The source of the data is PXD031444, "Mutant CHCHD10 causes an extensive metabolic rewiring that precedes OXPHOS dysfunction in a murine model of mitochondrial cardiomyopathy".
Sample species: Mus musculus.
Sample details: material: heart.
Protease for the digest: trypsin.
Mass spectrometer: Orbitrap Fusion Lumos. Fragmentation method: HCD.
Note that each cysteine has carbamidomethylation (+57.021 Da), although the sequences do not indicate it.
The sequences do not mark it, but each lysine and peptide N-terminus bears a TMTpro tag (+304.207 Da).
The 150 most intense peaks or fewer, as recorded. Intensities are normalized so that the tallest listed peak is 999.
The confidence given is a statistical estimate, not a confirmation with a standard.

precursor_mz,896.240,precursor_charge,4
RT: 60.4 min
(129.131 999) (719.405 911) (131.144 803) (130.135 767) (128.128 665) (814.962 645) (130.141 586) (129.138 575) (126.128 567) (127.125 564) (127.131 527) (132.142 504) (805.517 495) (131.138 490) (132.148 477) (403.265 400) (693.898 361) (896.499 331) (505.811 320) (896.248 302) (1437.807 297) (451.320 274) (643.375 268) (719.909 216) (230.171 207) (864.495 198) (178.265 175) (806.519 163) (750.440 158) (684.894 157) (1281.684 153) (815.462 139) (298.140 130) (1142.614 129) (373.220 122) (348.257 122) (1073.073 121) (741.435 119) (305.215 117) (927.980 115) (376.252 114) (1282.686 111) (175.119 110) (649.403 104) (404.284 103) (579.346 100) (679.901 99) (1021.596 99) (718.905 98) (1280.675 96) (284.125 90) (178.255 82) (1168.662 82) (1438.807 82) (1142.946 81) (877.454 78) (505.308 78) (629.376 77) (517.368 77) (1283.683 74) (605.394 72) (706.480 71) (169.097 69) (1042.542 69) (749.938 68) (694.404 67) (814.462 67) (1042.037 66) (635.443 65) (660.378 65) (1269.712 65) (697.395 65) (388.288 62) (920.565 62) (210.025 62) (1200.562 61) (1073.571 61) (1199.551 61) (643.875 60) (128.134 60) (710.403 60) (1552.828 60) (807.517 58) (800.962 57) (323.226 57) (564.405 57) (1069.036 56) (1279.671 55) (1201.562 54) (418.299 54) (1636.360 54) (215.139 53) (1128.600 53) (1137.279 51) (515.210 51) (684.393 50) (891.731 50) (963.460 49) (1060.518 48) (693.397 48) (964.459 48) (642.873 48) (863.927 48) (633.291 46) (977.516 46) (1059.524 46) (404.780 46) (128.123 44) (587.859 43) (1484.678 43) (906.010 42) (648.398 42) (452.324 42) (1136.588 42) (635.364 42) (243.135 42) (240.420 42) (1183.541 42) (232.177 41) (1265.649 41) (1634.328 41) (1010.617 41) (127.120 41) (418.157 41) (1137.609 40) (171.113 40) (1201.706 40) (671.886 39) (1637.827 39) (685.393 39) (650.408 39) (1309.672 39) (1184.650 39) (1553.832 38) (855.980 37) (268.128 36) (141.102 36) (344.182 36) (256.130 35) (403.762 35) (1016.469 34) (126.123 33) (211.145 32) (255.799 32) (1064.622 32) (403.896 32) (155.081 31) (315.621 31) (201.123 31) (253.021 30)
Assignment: AKSDFQTLEVTSNDPATFTDKPTR [almost certain]
Formula: C139[13C]21H256N34[15N]6O51
Bonds covered: 18 of 23
Protein: Platelet endothelial cell adhesion molecule (Pecam1, Q08481)
Position in protein: 436-459
Taxon: Mus musculus
Precursor neutral mass: 3580.931 Da
Assigned peaks:
mz,ion
126.123,reporter ion
126.128,reporter ion
127.120,reporter ion
127.125,reporter ion
127.131,reporter ion
128.123,reporter ion
128.128,reporter ion
128.134,reporter ion
129.131,reporter ion
129.138,reporter ion
130.135,reporter ion
130.141,reporter ion
131.138,reporter ion
131.144,reporter ion
132.142,reporter ion
132.148,reporter ion
141.102,internal-PA-CO
169.097,internal-PA
175.119,y1
201.123,internal-VT
215.139,internal-TL
243.135,internal-LE
284.125,internal-DPA
305.215,whole tag
344.182,internal-TLE
348.257,a1
373.220,y3
376.252,b1
403.265,y4²⁺
404.780,b2²⁺
418.157,internal-TSND
505.811,b4²⁺
579.346,b5²⁺
633.291,internal-PATFTD
635.364,y8²⁺
643.375,b6²⁺
643.875,b6²⁺ 13C
684.894,b7-H2O²⁺
685.393,b7-H2O²⁺ 13C
693.898,b7²⁺
694.404,b7²⁺ 13C
710.403,y10-H2O²⁺
719.405,y10²⁺
719.909,y10²⁺ 13C
741.435,b8-H2O²⁺
750.440,b8²⁺
805.517,y4
806.519,y4 13C
807.517,y4 13C2
814.962,b9²⁺
815.462,b9²⁺ 13C
855.980,b10-NH3²⁺
864.495,b10²⁺
877.454,y13²⁺
891.731,precursor-H2O⁴⁺
906.010,b11-H2O²⁺
927.980,y14²⁺
977.516,y15²⁺
1010.617,b4
1021.596,y6
1042.037,y16²⁺
1042.542,y16²⁺ 13C
1073.073,b14²⁺
1073.571,b14²⁺ 13C
1168.662,y7
1269.712,y8
1437.807,y10
1438.807,y10 13C
1552.828,y11
1553.832,y11 13C